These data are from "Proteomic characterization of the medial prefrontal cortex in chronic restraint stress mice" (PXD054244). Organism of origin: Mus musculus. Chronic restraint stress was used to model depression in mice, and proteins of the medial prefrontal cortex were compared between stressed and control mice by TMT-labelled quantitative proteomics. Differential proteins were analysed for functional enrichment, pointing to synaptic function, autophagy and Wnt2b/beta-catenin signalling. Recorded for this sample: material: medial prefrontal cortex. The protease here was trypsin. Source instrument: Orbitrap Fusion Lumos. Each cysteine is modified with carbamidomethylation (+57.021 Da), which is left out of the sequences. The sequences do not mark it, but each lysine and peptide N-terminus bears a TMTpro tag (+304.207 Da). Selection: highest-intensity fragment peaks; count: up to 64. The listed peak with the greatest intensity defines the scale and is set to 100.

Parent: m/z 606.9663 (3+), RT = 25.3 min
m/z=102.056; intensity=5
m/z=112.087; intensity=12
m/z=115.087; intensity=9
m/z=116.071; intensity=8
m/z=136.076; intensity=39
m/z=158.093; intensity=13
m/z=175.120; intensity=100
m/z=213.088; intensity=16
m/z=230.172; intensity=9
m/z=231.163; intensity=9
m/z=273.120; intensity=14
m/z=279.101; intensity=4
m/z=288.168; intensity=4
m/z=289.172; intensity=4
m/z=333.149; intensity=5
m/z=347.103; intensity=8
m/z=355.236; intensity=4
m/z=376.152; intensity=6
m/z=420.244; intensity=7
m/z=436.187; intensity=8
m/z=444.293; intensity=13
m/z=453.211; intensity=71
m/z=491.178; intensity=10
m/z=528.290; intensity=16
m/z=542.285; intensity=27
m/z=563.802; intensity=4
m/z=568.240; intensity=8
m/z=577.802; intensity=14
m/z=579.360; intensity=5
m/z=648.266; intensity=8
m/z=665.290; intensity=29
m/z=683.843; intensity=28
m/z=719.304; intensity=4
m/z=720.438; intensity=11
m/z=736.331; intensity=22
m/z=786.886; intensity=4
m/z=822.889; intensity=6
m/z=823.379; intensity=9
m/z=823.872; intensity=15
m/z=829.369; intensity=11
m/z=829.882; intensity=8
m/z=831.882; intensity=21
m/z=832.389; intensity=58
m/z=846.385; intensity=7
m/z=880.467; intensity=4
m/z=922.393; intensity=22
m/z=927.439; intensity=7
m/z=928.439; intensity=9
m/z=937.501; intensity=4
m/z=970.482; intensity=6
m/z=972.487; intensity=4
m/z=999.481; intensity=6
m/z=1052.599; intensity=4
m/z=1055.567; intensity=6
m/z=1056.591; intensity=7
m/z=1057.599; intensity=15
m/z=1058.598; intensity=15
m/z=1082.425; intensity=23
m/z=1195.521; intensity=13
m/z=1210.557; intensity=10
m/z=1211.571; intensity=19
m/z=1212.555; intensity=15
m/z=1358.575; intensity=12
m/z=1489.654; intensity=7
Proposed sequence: RYICGEAPDYDR, near certain
Modifications: only the fixed ones | Theoretical neutral mass: 1817.8691 Da | Precursor mass error: +4.4 ppm | Cleavages seen: 8 of 11 | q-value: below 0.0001 | Source protein: Glutathione S-transferase Mu 5 (Gstm5, P48774) | Protein positions: 35-46 | Observed mass: 1817.877 Da | Order not shown by the fragments: Y2-I3, G5-E6, Y10-D11
Annotation:
* 102.06 = immonium E
* 112.09 = immonium R-NH3
* 136.08 = immonium Y
* 158.09 = y1-NH3
* 175.12 = y1
* 213.09 = int(PD)
* 231.16 = b1^2
* 273.12 = y2-NH3
* 279.10 = int(DY)
* 333.15 = y5^2
* 347.10 = int(CGE)
* 376.15 = int(PDY)
* 436.19 = y3-NH3
* 453.21 = y3
* 491.18 = int(PDYD)
* 542.29 = b6^2
* 568.24 = y4
* 577.80 = b7^2
* 648.27 = y5-NH3
* 665.29 = y5
* 683.84 = b9^2
* 719.30 = y6-NH3
* 720.44 = b3-NH3
* 736.33 = y6
* 822.89 = b11^2
* 880.47 = b4-NH3
* 922.39 = y8
* 937.50 = b5-NH3
* 1082.43 = y9
* 1358.58 = y11